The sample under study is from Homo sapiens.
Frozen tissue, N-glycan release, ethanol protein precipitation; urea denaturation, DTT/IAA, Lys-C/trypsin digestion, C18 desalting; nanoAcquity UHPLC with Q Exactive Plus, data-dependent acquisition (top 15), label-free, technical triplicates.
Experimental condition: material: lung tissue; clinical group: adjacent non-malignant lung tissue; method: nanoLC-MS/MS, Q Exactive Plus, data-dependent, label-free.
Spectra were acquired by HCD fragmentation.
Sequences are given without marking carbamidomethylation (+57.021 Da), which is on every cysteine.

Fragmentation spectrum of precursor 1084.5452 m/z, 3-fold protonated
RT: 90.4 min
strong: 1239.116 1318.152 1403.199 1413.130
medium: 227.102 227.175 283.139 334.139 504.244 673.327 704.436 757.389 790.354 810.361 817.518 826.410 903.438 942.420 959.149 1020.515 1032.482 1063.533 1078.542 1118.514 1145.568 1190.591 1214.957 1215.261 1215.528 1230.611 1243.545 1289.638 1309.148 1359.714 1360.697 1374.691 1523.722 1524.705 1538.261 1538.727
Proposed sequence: FGEIGLGTPPQN(+0.98)FTVAFDTGSSNLWVPSRR
Confidence in the match: fair, 70%
Other candidates: FGEIGLGTPPQ(+0.98)NFTVAFDTGSSNLWVPSRR, speculative, 15%
These differ only in where the modification sits.
Interpreted peaks for the first candidate: {"1239.12": "y22^2+", "1318.15": "y24^2+", "1403.20": "y26^2+", "334.14": "b3", "1020.52": "y18^2+", "1289.64": "y23^2+", "1374.69": "y25^2+", "1359.71": "y12", "1190.59": "y21^2+", "1230.61": "y22-NH3^2+", "504.24": "b5", "757.39": "b8-H2O", "1078.54": "p-H2O^3+", "1309.15": "y24-H2O^2+"}